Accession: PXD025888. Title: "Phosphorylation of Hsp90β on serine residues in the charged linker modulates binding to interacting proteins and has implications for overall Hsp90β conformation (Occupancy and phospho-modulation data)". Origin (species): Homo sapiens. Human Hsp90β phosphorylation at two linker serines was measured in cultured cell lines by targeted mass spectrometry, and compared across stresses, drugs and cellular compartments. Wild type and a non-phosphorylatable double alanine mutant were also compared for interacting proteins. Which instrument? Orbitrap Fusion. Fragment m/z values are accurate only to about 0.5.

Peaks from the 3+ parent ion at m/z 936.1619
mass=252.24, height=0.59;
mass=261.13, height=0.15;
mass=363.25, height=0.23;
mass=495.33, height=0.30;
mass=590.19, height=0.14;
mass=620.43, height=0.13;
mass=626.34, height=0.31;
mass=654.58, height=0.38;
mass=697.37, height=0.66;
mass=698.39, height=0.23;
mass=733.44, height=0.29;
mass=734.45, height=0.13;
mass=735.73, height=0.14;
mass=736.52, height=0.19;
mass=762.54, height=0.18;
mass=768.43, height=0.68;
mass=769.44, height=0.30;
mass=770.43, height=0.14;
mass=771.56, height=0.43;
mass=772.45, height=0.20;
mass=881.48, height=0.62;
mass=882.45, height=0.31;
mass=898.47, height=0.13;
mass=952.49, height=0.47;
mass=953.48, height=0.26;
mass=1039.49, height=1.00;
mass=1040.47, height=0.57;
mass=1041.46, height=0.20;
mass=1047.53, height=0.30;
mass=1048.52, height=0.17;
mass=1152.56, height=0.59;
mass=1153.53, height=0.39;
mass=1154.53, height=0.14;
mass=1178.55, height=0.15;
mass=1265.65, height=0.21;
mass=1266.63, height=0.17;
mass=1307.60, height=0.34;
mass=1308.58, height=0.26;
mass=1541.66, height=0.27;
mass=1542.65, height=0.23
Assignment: SGEK[+8.0142]PLLGGSLMEYAILSAIAAMNEPK[+8.0142] (confidence 99%)
Elemental formula: C111[13C]12H204N26[15N]4O39S2
Explained intensity: 91%
From protein: Heterochromatin protein 1-binding protein 3 (HP1BP3, Q5SSJ5)
Protein positions: 331-357
Observed mass: 2805.464 Da
Annotation: 252.24 = y2 | 495.33 = y4 | 626.34 = y5 | 697.37 = y6 | 768.43 = y7 | 881.48 = y8 | 952.49 = y9 | 1039.49 = y10 | 1152.56 = y11 | 1265.65 = y12 | 620.43 = b6 | 733.44 = b7 | 1047.53 = b11 | 1178.55 = b12 | 590.19 = b12(2+) | 1307.60 = b13 | 654.58 = b13(2+) | 735.73 = b14(2+) | 1541.66 = b15 | 771.56 = b15(2+) | 363.25 = y3-H2O | 762.54 = b15-H2O(2+) or a8 | 698.39 = y6 13C | 734.45 = b7 13C | 769.44 = y7 13C | 882.45 = y8 13C | 953.48 = y9 13C | 1040.47 = y10 13C | 1048.52 = b11 13C | 1153.53 = y11 13C | 1266.63 = y12 13C | 1308.58 = b13 13C | 1542.65 = b15 13C